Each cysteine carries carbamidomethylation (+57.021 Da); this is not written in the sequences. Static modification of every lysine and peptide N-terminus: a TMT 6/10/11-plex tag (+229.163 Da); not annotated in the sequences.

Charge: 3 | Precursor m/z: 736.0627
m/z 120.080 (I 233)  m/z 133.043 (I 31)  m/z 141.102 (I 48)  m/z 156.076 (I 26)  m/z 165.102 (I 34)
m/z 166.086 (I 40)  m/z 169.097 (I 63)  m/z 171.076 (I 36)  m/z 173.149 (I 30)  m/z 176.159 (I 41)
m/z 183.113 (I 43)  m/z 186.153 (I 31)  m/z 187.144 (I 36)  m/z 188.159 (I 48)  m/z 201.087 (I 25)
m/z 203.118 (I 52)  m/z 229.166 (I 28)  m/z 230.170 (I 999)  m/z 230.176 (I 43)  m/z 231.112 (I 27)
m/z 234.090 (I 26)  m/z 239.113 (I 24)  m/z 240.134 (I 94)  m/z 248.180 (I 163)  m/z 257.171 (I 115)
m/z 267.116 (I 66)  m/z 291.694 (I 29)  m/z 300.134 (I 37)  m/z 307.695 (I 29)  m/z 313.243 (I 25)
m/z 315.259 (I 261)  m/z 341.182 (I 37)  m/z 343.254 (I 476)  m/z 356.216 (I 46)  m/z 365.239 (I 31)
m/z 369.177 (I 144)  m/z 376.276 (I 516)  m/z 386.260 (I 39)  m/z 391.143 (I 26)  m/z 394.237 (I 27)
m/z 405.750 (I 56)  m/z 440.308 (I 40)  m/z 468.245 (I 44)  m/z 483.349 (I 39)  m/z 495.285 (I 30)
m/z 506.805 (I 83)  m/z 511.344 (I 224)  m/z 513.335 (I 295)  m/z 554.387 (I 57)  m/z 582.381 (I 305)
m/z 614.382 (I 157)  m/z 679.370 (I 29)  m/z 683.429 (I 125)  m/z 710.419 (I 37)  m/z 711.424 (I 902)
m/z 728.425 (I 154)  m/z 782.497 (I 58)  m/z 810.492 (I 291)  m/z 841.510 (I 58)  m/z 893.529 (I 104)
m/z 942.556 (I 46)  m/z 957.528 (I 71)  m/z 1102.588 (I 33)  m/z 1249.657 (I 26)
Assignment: LPAAEVM[Oxidation]FCTLNTHK - secure, 99%
Modifications: oxidation on M7; Formula: C92[13C]8H162N22[15N]2O27S2; Theoretical neutral mass: 2205.1692 Da; Mass error: -1.3 ppm; Intensity explained: 83%; Bond coverage: 14 of 14; Source protein: PDZ domain-containing protein GIPC1 (Gipc1, Q9Z254); Organism: Rattus norvegicus; Measured neutral mass: 2205.166 Da; Order taken from the database: none
Fragment matches:
- imm F, 120.080
- imm C(cam), 133.043
- int. PA-CO, 141.102
- int. PA, 169.097
- int. AE, 201.087
- whole tag, 230.170
- int. TH, 239.113
- int. PAA, 240.134
- y2^2+, 257.171
- y3^2+, 307.695
- a1, 315.259
- b1, 343.254
- int. PAAE, 369.177
- y1, 376.276
- b2, 440.308
- int. PAAEV, 468.245
- a3, 483.349
- b3, 511.344
- y2, 513.335
- a4, 554.387
- b4, 582.381
- y3, 614.382
- a5, 683.429
- y4-H2O, 710.419
- b5, 711.424
- y4, 728.425
- a6, 782.497
- b6, 810.492
- y5, 841.510
- b7-CH4SO, 893.529
- y6, 942.556
- b7, 957.528
- y7, 1102.588
- y8, 1249.657

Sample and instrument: The sample was sourced from Rattus norvegicus. Conditions of this sample: material: whole brain. Peptides were generated by digestion with trypsin. Fragment spectra were generated by HCD and measured on Orbitrap Fusion.